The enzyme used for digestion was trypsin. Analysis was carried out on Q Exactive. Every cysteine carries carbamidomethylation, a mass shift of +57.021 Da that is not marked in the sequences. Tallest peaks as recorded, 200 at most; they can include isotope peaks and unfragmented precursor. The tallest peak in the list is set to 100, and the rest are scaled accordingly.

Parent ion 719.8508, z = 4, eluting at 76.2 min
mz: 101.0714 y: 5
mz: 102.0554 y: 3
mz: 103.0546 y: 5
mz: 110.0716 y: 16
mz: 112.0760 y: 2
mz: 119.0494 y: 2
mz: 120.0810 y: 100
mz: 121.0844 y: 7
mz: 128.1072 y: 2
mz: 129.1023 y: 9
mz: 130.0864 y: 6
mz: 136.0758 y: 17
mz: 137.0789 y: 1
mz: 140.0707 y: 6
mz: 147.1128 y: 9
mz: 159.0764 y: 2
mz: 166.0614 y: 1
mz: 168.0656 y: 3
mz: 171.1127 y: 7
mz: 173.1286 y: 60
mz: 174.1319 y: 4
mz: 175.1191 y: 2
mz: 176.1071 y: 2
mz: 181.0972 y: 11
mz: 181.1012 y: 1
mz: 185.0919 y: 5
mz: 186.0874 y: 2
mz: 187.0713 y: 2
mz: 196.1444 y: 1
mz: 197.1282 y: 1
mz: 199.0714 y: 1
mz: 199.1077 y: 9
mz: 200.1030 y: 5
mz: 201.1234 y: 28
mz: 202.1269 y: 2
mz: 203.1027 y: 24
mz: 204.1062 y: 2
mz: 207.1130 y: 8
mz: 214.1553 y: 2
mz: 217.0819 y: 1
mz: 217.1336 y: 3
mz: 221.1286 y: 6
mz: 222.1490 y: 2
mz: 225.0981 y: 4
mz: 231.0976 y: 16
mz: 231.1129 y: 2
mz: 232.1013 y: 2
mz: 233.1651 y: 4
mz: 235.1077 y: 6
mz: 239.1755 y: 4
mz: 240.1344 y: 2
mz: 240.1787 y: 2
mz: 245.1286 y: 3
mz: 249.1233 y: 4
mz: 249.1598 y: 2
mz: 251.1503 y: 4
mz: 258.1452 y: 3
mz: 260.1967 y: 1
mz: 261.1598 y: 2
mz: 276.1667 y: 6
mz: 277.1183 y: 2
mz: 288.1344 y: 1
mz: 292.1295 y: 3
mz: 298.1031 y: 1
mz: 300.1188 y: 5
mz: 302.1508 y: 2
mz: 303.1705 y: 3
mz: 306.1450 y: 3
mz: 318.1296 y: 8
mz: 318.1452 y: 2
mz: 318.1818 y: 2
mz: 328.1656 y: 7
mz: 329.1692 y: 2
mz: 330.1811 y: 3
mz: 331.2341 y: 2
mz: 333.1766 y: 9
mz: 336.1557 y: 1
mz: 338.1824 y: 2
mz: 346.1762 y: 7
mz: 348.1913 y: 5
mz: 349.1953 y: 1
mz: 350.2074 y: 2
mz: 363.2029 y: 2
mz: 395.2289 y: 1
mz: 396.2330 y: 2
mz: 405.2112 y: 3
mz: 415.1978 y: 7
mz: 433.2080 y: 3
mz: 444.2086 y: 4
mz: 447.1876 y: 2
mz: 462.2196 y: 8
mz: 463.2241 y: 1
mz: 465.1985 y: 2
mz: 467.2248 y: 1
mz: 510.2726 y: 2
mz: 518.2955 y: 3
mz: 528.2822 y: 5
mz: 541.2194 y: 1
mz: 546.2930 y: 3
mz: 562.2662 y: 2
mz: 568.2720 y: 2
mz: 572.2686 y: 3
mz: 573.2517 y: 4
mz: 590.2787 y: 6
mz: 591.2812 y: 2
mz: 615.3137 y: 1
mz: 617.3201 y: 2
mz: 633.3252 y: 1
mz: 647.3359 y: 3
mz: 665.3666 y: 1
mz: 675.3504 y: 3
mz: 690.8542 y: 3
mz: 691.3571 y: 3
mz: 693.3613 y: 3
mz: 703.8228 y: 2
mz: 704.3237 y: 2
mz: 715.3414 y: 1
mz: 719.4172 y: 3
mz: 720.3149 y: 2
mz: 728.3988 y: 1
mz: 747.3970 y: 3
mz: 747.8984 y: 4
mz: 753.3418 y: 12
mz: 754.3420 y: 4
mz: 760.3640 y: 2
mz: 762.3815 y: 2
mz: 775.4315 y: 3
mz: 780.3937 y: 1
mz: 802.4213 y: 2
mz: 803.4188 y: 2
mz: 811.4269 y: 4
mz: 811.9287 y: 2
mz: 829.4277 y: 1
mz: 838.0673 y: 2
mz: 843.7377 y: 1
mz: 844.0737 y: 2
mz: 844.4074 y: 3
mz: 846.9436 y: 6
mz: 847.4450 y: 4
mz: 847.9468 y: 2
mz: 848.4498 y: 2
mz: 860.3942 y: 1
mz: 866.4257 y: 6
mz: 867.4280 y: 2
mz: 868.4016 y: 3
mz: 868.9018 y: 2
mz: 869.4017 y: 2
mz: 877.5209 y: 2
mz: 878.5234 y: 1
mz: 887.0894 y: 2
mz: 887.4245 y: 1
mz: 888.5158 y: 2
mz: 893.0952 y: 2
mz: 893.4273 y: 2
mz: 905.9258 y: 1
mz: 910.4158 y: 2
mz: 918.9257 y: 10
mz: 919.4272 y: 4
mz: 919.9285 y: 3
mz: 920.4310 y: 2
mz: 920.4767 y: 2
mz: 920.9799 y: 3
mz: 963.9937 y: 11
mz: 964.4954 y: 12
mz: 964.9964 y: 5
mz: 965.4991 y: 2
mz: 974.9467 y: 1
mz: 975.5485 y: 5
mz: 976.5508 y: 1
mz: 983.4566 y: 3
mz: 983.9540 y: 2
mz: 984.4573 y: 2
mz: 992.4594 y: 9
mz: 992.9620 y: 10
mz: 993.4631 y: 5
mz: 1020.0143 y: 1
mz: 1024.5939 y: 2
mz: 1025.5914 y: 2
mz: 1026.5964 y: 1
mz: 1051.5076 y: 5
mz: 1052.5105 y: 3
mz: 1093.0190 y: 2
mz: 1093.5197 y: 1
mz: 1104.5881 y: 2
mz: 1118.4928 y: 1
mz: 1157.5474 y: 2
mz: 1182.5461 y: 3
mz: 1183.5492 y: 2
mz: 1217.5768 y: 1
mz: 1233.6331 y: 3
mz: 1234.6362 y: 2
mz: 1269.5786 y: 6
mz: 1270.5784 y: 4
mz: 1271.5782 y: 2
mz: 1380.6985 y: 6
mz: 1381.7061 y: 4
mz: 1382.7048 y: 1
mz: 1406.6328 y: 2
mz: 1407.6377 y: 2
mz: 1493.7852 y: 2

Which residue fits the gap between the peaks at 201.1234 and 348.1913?
A gap of 147.0679 fits phenylalanine (F), residue mass 147.0684.

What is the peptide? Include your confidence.
- SLFPTFSLFTTDLHSMGQLYQEGEK [99%]

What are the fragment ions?
m/z 101.0714: Q immonium
m/z 102.0554: E immonium
m/z 110.0716: H immonium
m/z 120.0810: F immonium
m/z 121.0844: F immonium iso1
m/z 129.1023: y1-H2O
m/z 130.0864: y1-NH3
m/z 136.0758: Y immonium
m/z 137.0789: Y immonium iso1
m/z 147.1128: y1
m/z 159.0764: EG-CO internal
m/z 171.1127: PT-CO internal
m/z 173.1286: a2
m/z 174.1319: a2 iso1
m/z 181.0972: PT-H2O internal
m/z 185.0919: TT-H2O internal
m/z 186.0874: GQ internal
m/z 187.0713: EG internal
m/z 199.0714: TD-H2O internal
m/z 199.1077: PT internal
m/z 201.1234: b2
m/z 202.1269: b2 iso1
m/z 203.1027: TT internal
m/z 204.1062: TT internal iso1
m/z 207.1130: FS-CO internal
m/z 217.0819: TD internal
m/z 217.1336: FP-CO internal
m/z 221.1286: TF-CO internal
m/z 225.0981: HS internal
m/z 231.1129: TF-H2O internal
m/z 233.1651: LF-CO internal
m/z 235.1077: FS internal
m/z 245.1286: FP internal
m/z 249.1233: TF internal
m/z 251.1503: LH internal
m/z 258.1452: y2-H2O
m/z 261.1598: LF internal
m/z 292.1295: YQ internal
m/z 300.1188: TTD-H2O internal
m/z 318.1296: TTD internal
m/z 318.1452: TFS-H2O internal
m/z 328.1656: FPT-H2O internal
m/z 329.1692: FPT-H2O internal iso1
m/z 330.1811: b3-H2O
m/z 333.1766: y3
m/z 336.1557: TFS internal
m/z 338.1824: LHS internal
m/z 346.1762: FPT internal
m/z 348.1913: b3
m/z 349.1953: b3 iso1
m/z 405.2112: QLY internal
m/z 433.2080: PTFS internal
m/z 444.2086: y4-H2O
m/z 462.2196: y4
m/z 463.2241: y4 iso1
m/z 465.1985: FTTD internal
m/z 467.2248: TDLH internal
m/z 518.2955: a5
m/z 528.2822: b5-H2O
m/z 546.2930: b5
m/z 572.2686: y5-H2O
m/z 573.2517: y5-NH3
m/z 590.2787: y5
m/z 591.2812: y5 iso1
m/z 665.3666: a6
m/z 675.3504: b6-H2O
m/z 693.3613: b6
m/z 703.8228: y12^2+
m/z 704.3237: y12^2+ iso1
m/z 715.3414: p-H2O^4+
m/z 753.3418: y6
m/z 754.3420: y6 iso1
m/z 760.3640: y13^2+
m/z 762.3815: b7-H2O
m/z 780.3937: b7
m/z 843.7377: y22^3+
m/z 844.0737: y22^3+ iso1
m/z 844.4074: y22^3+ iso2
m/z 866.4257: y7
m/z 867.4280: y7 iso1
m/z 868.4016: y15^2+
m/z 868.9018: y15^2+ iso1
m/z 869.4017: y15^2+ iso2
m/z 910.4158: y16-NH3^2+
m/z 918.9257: y16^2+
m/z 919.4272: y16^2+ iso1
m/z 919.9285: y16^2+ iso2
m/z 920.4310: y16^2+ iso3
m/z 983.4566: y17-H2O^2+
m/z 983.9540: y17-H2O^2+ iso1
m/z 984.4573: y17-H2O^2+ iso2
m/z 992.4594: y17^2+
m/z 992.9620: y17^2+ iso1
m/z 993.4631: y17^2+ iso2
m/z 1051.5076: y9
m/z 1052.5105: y9 iso1
m/z 1157.5474: y20-NH3^2+
m/z 1182.5461: y10
m/z 1183.5492: y10 iso1
m/z 1269.5786: y11
m/z 1270.5784: y11 iso1
m/z 1271.5782: y11 iso2
m/z 1406.6328: y12
m/z 1407.6377: y12 iso1

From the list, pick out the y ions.
y1, y3, y4, y5, y6, y7, y9, y10, y11, y12, y13, y15, y16, y17 and y22.

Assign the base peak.
Peak at m/z 120.0810, assigned F immonium: the immonium ion of phenylalanine.

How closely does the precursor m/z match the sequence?
The calculated m/z comes out at 719.8507, for an error of +0.1 ppm.

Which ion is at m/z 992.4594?
The identity of the m/z 992.4594 peak is y17^2+: the last 17 residues (FTTDLHSMGQLYQEGEK), charge 2+.